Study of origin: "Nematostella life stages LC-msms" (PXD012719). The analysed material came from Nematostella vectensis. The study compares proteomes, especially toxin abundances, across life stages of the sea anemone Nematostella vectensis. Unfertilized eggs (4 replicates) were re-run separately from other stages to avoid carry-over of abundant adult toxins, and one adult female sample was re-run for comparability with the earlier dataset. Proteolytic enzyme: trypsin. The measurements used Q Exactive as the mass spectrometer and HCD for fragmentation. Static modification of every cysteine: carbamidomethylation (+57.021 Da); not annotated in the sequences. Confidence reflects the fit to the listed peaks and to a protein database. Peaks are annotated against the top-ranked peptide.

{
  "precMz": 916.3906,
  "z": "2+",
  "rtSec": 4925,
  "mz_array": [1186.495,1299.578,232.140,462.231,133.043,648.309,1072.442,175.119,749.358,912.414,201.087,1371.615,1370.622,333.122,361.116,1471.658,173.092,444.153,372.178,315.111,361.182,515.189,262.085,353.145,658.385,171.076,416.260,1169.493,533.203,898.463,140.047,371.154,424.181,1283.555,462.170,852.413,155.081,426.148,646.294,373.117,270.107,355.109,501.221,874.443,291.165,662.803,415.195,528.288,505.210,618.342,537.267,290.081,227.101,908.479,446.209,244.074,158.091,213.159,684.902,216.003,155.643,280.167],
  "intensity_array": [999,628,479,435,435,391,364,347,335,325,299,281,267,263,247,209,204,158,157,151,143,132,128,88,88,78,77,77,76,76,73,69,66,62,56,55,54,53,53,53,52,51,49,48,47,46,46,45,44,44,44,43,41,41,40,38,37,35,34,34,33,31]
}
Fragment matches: y1 175.119 | y2 232.140 | y3 361.182 | y4 462.231 | y5 648.309 | y6 749.358 | y7 912.414 | y8 1072.442 | y9 1186.495 | y10 1299.578 | y11 1370.622 | y12 1471.658 | b2 201.087 | b3 361.116 | b4 462.170 | b5 533.203 | b6 646.294 | y1-17 158.091 | b4-18 444.153 | b5-18 515.189 | a2 173.092 | a3 333.122 | a5 505.210 | internal-CT-18 244.074 | internal-CT 262.085 | internal-EC 290.081 | internal-CTAL 446.209 | immonium C(cam) 133.043 | y11 M+1 1371.615
Sequence: AECTALNCYTWTEGR
Conf.: 0.99
Modified residues: only the fixed ones
Explained intensity: 79%
Bonds covered: 13 of 14
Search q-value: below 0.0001
Taxon: Nematostella vectensis
Measured neutral mass: 1830.767 Da
Stretches of unproven order: A1-E2